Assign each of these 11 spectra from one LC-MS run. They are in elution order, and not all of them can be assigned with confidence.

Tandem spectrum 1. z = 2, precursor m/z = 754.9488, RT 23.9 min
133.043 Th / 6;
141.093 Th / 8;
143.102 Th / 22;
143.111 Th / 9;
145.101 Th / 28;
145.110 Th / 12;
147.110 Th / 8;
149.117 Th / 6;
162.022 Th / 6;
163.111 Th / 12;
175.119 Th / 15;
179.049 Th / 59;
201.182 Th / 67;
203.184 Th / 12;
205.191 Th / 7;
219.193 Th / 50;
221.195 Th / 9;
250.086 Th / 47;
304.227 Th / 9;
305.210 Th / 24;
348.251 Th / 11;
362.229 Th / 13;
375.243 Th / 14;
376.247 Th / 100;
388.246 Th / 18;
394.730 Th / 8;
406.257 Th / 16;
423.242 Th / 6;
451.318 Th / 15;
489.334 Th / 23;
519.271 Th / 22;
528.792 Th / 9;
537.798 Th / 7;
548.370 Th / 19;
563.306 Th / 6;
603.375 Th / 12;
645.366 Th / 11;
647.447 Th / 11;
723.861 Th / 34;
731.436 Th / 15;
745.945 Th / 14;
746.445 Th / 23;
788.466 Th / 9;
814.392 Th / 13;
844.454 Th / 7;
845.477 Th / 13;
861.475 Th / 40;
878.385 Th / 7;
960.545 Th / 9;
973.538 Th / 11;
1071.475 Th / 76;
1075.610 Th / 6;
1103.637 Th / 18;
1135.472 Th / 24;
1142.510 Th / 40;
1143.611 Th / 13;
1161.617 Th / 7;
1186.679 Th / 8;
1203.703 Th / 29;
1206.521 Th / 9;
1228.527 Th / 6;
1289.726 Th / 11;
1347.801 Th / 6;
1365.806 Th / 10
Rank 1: (+304.21)-GRLDDVPK(+304.21) selected as M+1
How sure: 65%
Not ruled out: none close
Labelled peaks: 305.210: cleaved tag | 362.229: b1 | 451.318: y1 | 548.370: y2 | 647.447: y3 | 745.945: precursor-NH3^2 | 746.445: b4 | 844.454: b5-NH3 | 861.475: b5 | 960.545: b6 | 973.538: y6-NH3

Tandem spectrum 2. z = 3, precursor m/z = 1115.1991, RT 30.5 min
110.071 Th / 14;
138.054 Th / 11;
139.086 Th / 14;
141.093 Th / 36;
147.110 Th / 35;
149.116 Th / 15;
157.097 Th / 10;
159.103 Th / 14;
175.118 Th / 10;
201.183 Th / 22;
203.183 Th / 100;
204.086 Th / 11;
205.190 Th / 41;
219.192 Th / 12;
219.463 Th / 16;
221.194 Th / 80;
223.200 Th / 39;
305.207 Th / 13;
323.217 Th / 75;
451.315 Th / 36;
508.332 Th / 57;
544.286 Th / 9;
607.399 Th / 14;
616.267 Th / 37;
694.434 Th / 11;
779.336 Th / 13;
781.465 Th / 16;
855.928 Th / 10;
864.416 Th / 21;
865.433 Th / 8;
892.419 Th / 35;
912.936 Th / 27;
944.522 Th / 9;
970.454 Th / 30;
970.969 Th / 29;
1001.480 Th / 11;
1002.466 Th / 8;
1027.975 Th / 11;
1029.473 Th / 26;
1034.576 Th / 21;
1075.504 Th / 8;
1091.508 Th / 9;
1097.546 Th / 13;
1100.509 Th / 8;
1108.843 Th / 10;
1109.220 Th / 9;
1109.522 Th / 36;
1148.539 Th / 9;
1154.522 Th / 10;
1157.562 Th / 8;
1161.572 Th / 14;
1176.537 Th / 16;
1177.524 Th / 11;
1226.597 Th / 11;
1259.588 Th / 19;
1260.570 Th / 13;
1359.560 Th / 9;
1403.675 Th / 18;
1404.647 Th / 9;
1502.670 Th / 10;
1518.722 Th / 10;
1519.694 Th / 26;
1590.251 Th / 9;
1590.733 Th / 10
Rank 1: (+304.21)-TNERDYIHFTQDDNQGC(+57.02)YSSVGK(+304.21) selected as M+1
How sure: 75%
Not ruled out: (+304.21)-TNERDYIHFTQDDN(+0.98)QGC(+57.02)YSSVGK(+304.21) - 10%
The 1 Da shift has two readings: isotope or deamidation.
Protein: Metalloendopeptidase (C7M84_021846, A0A423S926)
Organism: Penaeus vannamei
Labelled peaks for the leading candidate: 110.071: immonium H | 305.207: cleaved tag | 451.315: y1 | 508.332: y2 | 607.399: y3 | 694.434: y4 | 781.465: y5 | 912.936: b12^2 | 944.522: y6 | 970.454: b13^2 | 1091.508: b15^2 | 1108.843: precursor-H2O^3 | 1161.572: y8 | 1260.570: y19-H2O^2 | 1359.560: b20-H2O^2 | 1403.675: y10 | 1518.722: y11

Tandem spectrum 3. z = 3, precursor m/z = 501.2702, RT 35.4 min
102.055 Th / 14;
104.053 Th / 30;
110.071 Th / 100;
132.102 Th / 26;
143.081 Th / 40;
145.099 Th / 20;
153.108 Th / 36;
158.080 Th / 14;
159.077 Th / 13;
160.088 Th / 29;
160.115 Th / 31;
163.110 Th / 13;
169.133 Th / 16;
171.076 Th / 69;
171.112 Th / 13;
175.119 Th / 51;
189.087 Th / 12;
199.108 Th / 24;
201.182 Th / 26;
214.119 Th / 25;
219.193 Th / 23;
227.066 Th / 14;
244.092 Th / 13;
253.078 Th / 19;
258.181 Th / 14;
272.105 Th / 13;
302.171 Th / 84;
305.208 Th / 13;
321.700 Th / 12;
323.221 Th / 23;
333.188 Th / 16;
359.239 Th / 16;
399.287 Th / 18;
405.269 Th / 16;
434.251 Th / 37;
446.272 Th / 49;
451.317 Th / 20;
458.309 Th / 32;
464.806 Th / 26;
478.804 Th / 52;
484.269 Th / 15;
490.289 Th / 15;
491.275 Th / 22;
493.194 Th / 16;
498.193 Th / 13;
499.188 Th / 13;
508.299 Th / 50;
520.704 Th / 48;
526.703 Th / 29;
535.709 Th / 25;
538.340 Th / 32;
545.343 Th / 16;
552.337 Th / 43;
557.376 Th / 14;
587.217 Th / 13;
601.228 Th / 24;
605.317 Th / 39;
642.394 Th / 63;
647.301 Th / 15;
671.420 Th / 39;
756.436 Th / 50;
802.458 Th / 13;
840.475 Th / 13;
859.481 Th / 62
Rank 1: TGSSSNLVNPVLSAR
How sure: 50%
Not ruled out: TGSSSNIVNPVLSAR - 50%
I/L variants: identical fragment masses.
Labelled peaks for the leading candidate: 159.077: b2 | 175.119: y1 | 321.700: y6^2 | 333.188: y3 | 446.272: y4 | 545.343: y5 | 642.394: y6 | 647.301: b7 | 756.436: y7

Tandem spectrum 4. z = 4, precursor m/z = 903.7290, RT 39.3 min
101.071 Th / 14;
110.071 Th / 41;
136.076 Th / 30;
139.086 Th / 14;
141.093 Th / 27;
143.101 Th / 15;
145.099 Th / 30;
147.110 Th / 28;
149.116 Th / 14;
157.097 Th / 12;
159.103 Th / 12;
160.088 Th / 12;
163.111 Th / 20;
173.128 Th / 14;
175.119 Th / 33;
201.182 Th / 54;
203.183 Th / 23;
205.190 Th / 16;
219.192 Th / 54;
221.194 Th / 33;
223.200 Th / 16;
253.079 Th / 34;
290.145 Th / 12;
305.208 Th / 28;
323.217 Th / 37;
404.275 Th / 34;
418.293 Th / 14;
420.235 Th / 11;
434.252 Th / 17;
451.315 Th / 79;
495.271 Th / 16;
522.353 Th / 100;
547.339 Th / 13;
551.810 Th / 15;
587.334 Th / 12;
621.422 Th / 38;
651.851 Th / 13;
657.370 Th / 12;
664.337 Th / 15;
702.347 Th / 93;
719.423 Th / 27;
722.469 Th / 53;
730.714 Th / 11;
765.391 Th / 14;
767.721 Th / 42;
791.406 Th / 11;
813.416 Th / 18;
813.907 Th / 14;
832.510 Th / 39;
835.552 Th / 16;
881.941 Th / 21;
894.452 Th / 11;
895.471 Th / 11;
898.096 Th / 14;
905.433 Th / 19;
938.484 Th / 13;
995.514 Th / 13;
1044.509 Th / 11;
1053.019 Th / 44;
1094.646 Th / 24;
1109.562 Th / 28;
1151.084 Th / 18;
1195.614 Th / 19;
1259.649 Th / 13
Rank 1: (+304.21)-RQAEAELAEAHDHINDITAQN(+0.98)GSLTVAK(+304.21)
How sure: 70%
Not ruled out: (+304.21)-RQAEAELAEAHDHINDITAQNGSLTVAK(+304.21) selected as M+1 - 20%
The 1 Da shift has two readings: isotope or deamidation.
Protein: Paramyosin (C7M84_008709, A0A3R7M4R5)
Organism: Penaeus vannamei
Labelled peaks for the leading candidate: 101.071: immonium Q | 110.071: immonium H | 451.315: y1 | 495.271: b6^2 | 522.353: y2 | 551.810: b7^2 | 587.334: b8^2 | 621.422: y3 | 651.851: b9^2 | 702.347: b16^3 | 722.469: y4 | 813.416: b12^2 | 835.552: y5 | 881.941: b13^2 | 938.484: b14^2 | 995.514: b15^2 | 1044.509: b16-NH3^2 | 1053.019: b16^2 | 1094.646: y8 | 1109.562: b17^2 | 1151.084: b18-H2O^2 | 1195.614: b19^2 | 1259.649: b20^2

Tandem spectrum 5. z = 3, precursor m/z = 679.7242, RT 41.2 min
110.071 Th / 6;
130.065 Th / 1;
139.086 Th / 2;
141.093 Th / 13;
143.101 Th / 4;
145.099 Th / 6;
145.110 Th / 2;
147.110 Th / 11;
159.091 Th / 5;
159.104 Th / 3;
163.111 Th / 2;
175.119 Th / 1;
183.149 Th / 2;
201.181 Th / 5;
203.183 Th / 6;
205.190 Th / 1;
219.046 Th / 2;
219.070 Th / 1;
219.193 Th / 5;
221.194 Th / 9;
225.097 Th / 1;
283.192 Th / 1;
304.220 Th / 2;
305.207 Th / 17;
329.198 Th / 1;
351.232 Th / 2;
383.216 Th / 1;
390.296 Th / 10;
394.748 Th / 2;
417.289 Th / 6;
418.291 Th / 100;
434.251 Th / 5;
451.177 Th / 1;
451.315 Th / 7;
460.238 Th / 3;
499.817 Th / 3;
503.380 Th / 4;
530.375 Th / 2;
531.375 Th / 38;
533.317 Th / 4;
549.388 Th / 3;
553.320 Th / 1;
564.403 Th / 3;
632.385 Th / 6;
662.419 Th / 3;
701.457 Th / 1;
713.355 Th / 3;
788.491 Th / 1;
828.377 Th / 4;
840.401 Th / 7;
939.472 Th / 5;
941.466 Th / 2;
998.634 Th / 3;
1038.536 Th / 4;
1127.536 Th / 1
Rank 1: (+304.21)-EGFSDVVPISHIK(+304.21) selected as M+1
How sure: 90%
Not ruled out: none close
Molecular formula: C79[13C]14H150N22[15N]2O26
Explained intensity: 14%
Protein: HECT-type E3 ubiquitin transferase (C7M84_018393, A0A3R7M057)
Organism: Penaeus vannamei
Order not shown by the fragments: G2-D5, P8-I9
Labelled peaks: 110.071: immonium H | 351.232: y3^2 | 394.748: y4^2 | 434.251: b1 | 451.315: y1 | 499.817: y6^2 | 564.403: y2 | 701.457: y3 | 788.491: y4 | 840.401: b5 | 939.472: b6 | 998.634: y6 | 1038.536: b7

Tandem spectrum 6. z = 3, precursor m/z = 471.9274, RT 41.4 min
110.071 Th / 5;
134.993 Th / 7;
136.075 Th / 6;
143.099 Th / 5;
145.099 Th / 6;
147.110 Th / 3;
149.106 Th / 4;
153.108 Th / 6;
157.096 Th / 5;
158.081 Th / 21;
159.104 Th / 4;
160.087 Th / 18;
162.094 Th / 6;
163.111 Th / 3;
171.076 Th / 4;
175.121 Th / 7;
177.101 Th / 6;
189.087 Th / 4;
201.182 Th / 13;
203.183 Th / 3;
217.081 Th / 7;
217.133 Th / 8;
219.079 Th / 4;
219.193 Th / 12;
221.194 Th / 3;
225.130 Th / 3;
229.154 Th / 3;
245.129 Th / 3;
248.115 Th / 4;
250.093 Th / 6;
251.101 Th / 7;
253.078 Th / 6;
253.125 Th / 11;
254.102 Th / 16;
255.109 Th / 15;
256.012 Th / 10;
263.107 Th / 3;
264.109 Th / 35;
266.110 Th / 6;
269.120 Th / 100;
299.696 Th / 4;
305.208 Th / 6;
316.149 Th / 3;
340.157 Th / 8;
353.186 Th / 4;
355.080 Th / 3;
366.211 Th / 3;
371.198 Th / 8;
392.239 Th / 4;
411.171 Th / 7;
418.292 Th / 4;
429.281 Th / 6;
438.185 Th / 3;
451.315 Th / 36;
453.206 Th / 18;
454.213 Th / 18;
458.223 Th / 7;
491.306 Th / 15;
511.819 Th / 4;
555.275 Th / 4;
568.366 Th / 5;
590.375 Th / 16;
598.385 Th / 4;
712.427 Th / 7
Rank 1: TDVAAPFGGFK(+304.21)
How sure: 85%
Not ruled out: none close
Molecular formula: C59[13C]7H100N15[15N]O18
Explained intensity: 13%
Protein: 10-formyltetrahydrofolate dehydrogenase (C7M84_014802, A0A3R7PD39)
Organism: Penaeus vannamei
Order not shown by the fragments: T1-D2
Labelled peaks: 189.087: a2 | 217.081: b2 | 299.696: y2^2 | 316.149: b3 | 451.315: y1 | 458.223: b5 | 555.275: b6 | 598.385: y2 | 712.427: y4

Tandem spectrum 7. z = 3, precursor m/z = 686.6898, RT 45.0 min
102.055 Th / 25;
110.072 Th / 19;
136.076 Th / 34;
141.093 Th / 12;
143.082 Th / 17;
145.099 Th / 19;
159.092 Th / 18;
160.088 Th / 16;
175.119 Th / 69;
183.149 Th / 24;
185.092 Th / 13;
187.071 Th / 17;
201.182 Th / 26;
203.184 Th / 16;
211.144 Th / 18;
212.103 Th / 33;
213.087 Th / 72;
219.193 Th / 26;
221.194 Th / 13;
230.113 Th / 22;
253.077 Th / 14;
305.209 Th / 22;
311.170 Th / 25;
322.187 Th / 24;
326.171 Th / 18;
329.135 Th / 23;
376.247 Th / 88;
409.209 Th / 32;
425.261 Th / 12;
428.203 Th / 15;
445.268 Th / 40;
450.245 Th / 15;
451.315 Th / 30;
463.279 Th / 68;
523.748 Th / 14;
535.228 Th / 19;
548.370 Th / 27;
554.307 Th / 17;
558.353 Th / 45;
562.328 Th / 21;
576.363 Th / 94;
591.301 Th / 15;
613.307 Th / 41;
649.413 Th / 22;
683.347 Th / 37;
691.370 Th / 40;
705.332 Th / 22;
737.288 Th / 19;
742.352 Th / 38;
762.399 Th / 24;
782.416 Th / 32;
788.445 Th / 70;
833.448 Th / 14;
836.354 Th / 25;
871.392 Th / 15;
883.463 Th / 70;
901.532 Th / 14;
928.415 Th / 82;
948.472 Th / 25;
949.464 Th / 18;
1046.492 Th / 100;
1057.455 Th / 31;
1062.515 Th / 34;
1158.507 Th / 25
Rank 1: (+304.21)-AWEAAN(+0.98)NITVEELHR
How sure: 95%
Not ruled out: none close
Molecular formula: C83[13C]7H140N25[15N]O29
Explained intensity: 28%
Protein: Septin (C7M84_019190, A0A3R7PEA4)
Organism: Penaeus vannamei
Order not shown by the fragments: L13-H14
Labelled peaks: 102.055: immonium E | 110.072: immonium H | 159.092: immonium W | 175.119: y1 | 376.247: b1 | 425.261: y3 | 554.307: y4 | 562.328: b2 | 613.307: y10^2 | 683.347: y5 | 691.370: b3 | 782.416: y6 | 833.448: b5 | 883.463: y7 | 948.472: b6 | 1062.515: b7

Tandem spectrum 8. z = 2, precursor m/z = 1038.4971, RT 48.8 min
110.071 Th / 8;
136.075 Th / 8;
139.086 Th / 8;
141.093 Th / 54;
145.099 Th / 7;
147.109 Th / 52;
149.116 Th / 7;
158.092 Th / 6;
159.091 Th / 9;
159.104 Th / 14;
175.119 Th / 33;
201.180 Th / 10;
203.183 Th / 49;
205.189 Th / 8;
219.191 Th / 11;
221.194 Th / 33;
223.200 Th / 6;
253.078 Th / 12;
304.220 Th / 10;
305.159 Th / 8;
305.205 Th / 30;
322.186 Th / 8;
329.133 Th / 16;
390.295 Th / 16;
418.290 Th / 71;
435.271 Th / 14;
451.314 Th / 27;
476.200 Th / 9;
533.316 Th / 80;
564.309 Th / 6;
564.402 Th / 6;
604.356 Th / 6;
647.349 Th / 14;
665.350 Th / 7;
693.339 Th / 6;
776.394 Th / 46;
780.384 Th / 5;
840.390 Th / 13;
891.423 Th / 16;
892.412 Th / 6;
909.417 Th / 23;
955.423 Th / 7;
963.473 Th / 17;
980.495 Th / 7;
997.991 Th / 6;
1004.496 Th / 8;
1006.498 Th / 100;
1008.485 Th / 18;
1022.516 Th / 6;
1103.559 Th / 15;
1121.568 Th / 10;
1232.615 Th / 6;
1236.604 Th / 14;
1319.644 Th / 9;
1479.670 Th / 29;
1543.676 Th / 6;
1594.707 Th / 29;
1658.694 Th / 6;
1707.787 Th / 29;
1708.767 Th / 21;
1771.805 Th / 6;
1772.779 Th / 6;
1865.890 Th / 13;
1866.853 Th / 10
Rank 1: (+304.21)-IDC(+57.02)SEVIDEM(+15.99)ELFR
How sure: 99%
Not ruled out: none close
Molecular formula: C81[13C]7H142N21[15N]O31S2
Explained intensity: 55%
Protein: Oplophorus-luciferin 2-monooxygenase non-catalytic subunit (C7M84_006288, A0A3R7P4H1)
Organism: Penaeus vannamei
Order not shown by the fragments: C3-S4, E9-M10
Labelled peaks: 158.092: y1-NH3 | 175.119: y1 | 305.159: y2-NH3 | 322.186: y2 | 390.295: a1 | 418.290: b1 | 435.271: y3 | 533.316: b2 | 564.309: y4 | 647.349: y5-CH4SO | 665.350: a3 | 693.339: y5-H2O | 776.394: y6-CH4SO | 780.384: b4 | 840.390: y6 | 891.423: b5-H2O | 909.417: b5 | 955.423: y7 | 980.495: a6 | 1004.496: y8-CH4SO | 1006.498: precursor-CH4SO^2 | 1008.485: b6 | 1103.559: b7-H2O | 1121.568: b7 | 1232.615: y10-CH4SO | 1236.604: b8 | 1319.644: y11-CH4SO | 1479.670: y12-CH4SO | 1543.676: y12 | 1594.707: y13-CH4SO | 1658.694: y13

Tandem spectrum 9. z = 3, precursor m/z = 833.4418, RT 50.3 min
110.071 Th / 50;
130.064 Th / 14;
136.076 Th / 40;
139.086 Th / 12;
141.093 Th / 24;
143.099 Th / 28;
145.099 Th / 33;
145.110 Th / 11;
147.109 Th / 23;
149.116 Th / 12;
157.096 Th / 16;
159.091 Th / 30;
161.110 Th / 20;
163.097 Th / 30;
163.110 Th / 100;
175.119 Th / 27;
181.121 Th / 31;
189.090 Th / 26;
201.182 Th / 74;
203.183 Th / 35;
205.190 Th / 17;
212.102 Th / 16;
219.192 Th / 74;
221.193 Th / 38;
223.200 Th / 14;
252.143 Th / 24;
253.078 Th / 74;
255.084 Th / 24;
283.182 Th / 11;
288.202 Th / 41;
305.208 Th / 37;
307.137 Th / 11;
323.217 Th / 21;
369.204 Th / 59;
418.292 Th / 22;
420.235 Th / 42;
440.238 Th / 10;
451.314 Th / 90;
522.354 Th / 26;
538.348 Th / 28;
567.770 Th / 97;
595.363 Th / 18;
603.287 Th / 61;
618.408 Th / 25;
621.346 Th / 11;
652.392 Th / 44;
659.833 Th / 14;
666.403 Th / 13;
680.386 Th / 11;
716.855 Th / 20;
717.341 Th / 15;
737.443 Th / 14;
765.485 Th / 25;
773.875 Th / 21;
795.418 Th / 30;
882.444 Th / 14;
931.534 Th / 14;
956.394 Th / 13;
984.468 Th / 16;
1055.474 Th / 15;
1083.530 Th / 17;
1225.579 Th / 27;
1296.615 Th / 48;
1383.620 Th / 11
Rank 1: (+304.21)-DFLDSHDALNNWLNSK(+304.21) selected as M+1
How sure: 98%
Not ruled out: none close
Molecular formula: C97[13C]14H169N29[15N]2O34
Explained intensity: 30%
Protein: Dystonin (C7M84_001424, A0A423TTR8)
Organism: Penaeus vannamei
Order not shown by the fragments: F2-L3, H6-D7
Labelled peaks: 110.071: immonium H | 159.091: immonium W | 420.235: b1 | 451.314: y1 | 538.348: y2 | 567.770: b7^2 | 603.287: b8^2 | 652.392: y3 | 659.833: b9^2 | 680.386: b3 | 716.855: b10^2 | 765.485: y4 | 773.875: b11^2 | 795.418: b4 | 882.444: b5

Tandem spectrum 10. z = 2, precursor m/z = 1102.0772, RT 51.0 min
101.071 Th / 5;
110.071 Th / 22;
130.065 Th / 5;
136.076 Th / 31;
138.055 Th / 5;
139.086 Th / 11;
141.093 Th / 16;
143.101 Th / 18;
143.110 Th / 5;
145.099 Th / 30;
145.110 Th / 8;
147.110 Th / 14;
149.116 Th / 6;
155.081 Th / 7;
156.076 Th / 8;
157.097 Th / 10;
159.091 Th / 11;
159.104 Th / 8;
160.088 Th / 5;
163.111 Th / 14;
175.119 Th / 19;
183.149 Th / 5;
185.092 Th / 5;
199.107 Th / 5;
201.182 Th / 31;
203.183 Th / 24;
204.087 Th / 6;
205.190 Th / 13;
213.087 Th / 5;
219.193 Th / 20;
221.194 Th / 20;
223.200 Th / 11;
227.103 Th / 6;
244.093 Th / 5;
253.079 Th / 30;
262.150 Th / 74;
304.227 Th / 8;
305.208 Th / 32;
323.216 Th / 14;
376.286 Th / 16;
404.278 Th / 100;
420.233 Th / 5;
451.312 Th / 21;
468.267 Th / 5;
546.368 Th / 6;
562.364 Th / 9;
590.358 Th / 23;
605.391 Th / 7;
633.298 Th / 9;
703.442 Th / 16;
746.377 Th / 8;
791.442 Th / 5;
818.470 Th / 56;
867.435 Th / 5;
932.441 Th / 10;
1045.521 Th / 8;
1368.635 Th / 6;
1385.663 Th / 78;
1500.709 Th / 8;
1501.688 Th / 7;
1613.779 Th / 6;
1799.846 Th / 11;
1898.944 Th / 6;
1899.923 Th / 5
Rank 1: (+304.21)-VWLDPNEIGEIGQAN(+0.98)SR
How sure: 85%
Not ruled out: none close
Molecular formula: C89[13C]7H151N26[15N]O32
Explained intensity: 48%
Protein: Ribosomal protein L19 (C7M84_005140, A0A423TID6)
Organism: Penaeus vannamei
Order not shown by the fragments: P5-E7, G9-E10, G12-N15
Labelled peaks: 101.071: immonium Q | 159.091: immonium W | 175.119: y1 | 185.092: DP-CO internal | 213.087: DP internal | 244.093: NE internal | 262.150: y2 | 376.286: a1 | 404.278: b1 | 562.364: a2 | 590.358: b2 | 633.298: y6 | 703.442: b3 | 746.377: y7 | 818.470: b4 | 932.441: y9 | 1045.521: y10 | 1368.635: y13-NH3 | 1385.663: y13 | 1500.709: y14 | 1613.779: y15 | 1799.846: y16

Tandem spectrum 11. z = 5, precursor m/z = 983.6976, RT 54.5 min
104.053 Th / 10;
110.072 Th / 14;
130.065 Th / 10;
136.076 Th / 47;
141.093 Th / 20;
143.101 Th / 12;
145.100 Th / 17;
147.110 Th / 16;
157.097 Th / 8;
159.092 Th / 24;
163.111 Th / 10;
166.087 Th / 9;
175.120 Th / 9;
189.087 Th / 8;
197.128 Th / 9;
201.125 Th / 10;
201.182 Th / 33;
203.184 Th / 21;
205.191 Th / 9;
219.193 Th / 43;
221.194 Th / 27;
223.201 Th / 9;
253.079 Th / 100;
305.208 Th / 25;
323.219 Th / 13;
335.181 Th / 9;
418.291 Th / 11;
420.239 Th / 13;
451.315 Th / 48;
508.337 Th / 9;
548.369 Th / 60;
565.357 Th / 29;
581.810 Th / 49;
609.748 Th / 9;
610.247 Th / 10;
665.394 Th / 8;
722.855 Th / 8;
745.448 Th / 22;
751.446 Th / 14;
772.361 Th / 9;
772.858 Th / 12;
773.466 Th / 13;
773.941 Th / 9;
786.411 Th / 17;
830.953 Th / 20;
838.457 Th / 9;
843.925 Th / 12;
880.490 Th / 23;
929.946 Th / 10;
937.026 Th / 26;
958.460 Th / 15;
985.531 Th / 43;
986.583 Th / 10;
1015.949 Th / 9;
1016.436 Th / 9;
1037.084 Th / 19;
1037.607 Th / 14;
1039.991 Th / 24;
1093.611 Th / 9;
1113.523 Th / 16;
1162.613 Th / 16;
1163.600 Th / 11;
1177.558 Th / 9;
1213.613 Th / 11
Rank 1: (+304.21)-TSRPE(+14.02)SWPPSQNGDGYFQGDGFLTVLVDSEEYGK(+304.21)PK(+304.21)
How sure: 25%
Not ruled out: (+304.21)-TSR(+14.02)PESWPPSQNGDGYFQGDGFLTVLVDSEEYGK(+304.21)PK(+304.21) - 10%
The fragments leave the site open.
Labelled peaks for the leading candidate: 136.076: immonium Y | 159.092: immonium W | 451.315: y1 | 548.369: y2 | 581.810: b7^2 | 665.394: y6^2 | 786.411: b11^2 | 830.953: y9^2 | 880.490: y10^2 | 937.026: y11^2 | 1037.084: y13^2 | 1093.611: y14^2 | 1162.613: b7

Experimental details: The sample was sourced from Penaeus vannamei. The sample: material: hepatopancreas; treatment: white spot syndrome virus infection; time: 12 h post infection. The protein sample was treated with trypsin for digestion. The instrument was Q Exactive HF.